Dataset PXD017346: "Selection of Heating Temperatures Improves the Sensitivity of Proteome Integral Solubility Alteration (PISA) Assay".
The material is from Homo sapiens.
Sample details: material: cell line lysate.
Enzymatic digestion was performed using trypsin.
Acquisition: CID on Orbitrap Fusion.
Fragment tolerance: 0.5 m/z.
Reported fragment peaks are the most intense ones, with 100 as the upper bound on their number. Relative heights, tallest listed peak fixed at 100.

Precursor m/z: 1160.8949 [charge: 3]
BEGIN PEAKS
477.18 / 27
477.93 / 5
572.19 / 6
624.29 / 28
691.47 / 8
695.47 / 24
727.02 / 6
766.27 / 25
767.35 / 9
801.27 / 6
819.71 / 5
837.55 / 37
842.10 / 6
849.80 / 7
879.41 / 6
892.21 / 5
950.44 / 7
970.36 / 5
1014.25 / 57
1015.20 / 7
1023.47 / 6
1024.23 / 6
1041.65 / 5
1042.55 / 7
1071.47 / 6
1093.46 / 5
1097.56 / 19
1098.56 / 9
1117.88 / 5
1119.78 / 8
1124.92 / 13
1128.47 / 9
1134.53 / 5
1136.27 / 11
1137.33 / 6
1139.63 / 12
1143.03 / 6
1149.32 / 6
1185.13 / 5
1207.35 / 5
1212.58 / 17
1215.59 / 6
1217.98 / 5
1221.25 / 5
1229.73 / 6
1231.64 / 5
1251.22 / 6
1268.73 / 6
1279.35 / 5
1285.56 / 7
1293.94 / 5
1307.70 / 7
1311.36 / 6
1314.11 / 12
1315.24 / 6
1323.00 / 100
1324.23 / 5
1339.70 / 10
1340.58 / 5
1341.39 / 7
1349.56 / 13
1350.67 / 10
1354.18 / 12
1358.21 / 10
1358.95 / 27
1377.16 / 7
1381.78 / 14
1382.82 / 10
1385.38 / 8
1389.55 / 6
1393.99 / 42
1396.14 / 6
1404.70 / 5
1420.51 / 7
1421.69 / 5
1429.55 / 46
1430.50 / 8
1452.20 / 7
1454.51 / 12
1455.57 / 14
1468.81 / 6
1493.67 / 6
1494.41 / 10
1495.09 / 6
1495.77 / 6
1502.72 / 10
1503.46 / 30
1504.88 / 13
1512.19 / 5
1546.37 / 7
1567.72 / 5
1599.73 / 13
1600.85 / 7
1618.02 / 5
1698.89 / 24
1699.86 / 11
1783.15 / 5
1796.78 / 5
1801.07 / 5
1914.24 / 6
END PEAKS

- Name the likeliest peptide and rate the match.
  [TMT6plex]-LTQSSGFFGNLSMVTNLDDSNWAAAFSSQR
Conf.: 99%

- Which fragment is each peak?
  {"477.18": "y4", "624.29": "y5 +F", "695.47": "y6 +A", "766.27": "y7 +A", "837.55": "y8 +A", "1023.47": "y9 +W", "1454.51": "y13", "1567.72": "y14 +L", "1455.57": "y27²⁺", "950.44": "b7", "1097.56": "b8 +F", "1268.73": "b10 +GN", "1381.78": "b11 +L", "691.47": "b11²⁺", "1468.81": "b12 +S", "1599.73": "b13 +M", "1698.89": "b14 +V", "1014.25": "b17²⁺ +TNL", "1229.73": "b21²⁺", "1323.00": "b22²⁺ +W", "1358.21": "b23²⁺ +A", "1393.99": "b24²⁺ +A", "1429.55": "b25²⁺ +A", "1502.72": "b26²⁺ +F", "1546.37": "b27²⁺ +S", "1314.11": "b22-H2O²⁺ or b22-NH3²⁺", "1339.70": "y12 or y24²⁺", "767.35": "y7 M+1", "1098.56": "b8 M+1", "1382.82": "b11 M+1", "1600.85": "b13 M+1", "1699.86": "b14 M+1"}

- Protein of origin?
  Nuclear pore complex protein Nup107 (NUP107, P57740), residues 89 to 118.

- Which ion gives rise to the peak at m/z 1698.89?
  Assignment for m/z 1698.89: b14, i.e. the first 14 residues (LTQSSGFFGNLSMV), charge 1+.

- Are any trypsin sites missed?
  The peptide contains none.